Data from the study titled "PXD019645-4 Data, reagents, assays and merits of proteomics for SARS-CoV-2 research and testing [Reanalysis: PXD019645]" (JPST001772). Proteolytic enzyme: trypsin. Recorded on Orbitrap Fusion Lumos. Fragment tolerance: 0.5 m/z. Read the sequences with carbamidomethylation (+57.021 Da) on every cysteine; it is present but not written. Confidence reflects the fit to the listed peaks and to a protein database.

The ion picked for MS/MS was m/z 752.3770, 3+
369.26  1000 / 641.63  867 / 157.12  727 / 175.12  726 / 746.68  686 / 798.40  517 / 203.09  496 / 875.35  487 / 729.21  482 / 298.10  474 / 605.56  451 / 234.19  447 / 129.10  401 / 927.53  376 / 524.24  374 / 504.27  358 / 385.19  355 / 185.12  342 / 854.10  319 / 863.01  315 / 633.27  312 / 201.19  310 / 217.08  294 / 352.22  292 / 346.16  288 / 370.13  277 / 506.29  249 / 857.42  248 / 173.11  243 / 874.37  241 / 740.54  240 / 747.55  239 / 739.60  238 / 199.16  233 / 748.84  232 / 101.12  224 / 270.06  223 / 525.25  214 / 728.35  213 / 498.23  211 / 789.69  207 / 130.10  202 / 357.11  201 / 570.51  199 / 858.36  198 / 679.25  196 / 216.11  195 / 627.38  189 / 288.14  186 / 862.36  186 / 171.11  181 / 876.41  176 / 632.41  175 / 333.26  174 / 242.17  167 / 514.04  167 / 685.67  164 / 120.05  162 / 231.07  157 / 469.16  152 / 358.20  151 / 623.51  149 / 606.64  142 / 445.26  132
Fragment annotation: 234.19 [y2] | 333.26 [y3] | 504.27 [y5] | 633.27 [y6] | 874.37 [y8] | 506.29 [y9²⁺] | 570.51 [y10²⁺] | 798.40 [y14²⁺] | 862.36 [y15²⁺] | 203.09 [b2] | 129.10 [y1-H2O] | 216.11 [y2-H2O] | 857.42 [y8-NH3] | 185.12 [b2-H2O] | 385.19 [b4-H2O] | 175.12 [a2] | 288.14 [a3] | 746.68 [parent-H2O³⁺]
Assignment: DSLSEEVQDLKHQIEGNVSK
Reliability: almost certain, 99%
Modifications: none
Monoisotopic mass: 2254.1077 Da
Error: +0.6 ppm
Bond coverage: 10 of 19
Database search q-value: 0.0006
Neutral mass: 2254.109 Da
Order not shown by the fragments: D1-S2, L3-E5, V7-L10, Q13-I14, G16-N17, S19-K20